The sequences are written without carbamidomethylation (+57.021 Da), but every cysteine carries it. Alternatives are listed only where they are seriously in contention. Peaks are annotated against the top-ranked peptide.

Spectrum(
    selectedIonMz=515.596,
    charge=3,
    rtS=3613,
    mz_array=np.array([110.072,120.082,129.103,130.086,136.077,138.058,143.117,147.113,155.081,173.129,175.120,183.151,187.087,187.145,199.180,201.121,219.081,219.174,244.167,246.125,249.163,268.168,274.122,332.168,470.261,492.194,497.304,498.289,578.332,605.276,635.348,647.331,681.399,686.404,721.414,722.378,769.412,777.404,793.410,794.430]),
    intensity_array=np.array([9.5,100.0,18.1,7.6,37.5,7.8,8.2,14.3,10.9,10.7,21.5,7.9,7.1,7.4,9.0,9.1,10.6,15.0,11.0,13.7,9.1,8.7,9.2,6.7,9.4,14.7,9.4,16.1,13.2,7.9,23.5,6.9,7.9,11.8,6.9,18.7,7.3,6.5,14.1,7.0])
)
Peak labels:
* 120.082 = imm F
* 129.103 = y1-H2O
* 130.086 = y1-NH3
* 147.113 = y1
* 219.081 = internal AM[Oxidation]
* 246.125 = a2
* 274.122 = b2
* 492.194 = b4
* 578.332 = y5
* 605.276 = b5
* 635.348 = y6
* 722.378 = y7
* 793.410 = y8
Putative peptide: SWAM[Oxidation]LFASGGFQVK - 0.99
Modifications: oxidation on M4
Molecular formula: C72H105N17O19S
Theoretical neutral mass: 1543.7493 Da
Matched intensity: 48%
Backbone bonds with an ion: 8 of 13
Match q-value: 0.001
Species: Homo sapiens
Residues whose order the peaks leave open: S1-W2, A3-M4, G10-V13

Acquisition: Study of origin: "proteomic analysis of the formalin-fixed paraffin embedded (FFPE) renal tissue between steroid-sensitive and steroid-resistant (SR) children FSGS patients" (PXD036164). Sample origin: Homo sapiens. Conditions of this sample: material: kidney biopsy, formalin-fixed paraffin-embedded; clinical group: focal segmental glomerulosclerosis (children). Enzymatic digestion was performed using trypsin. Setup: Q Exactive HF, HCD.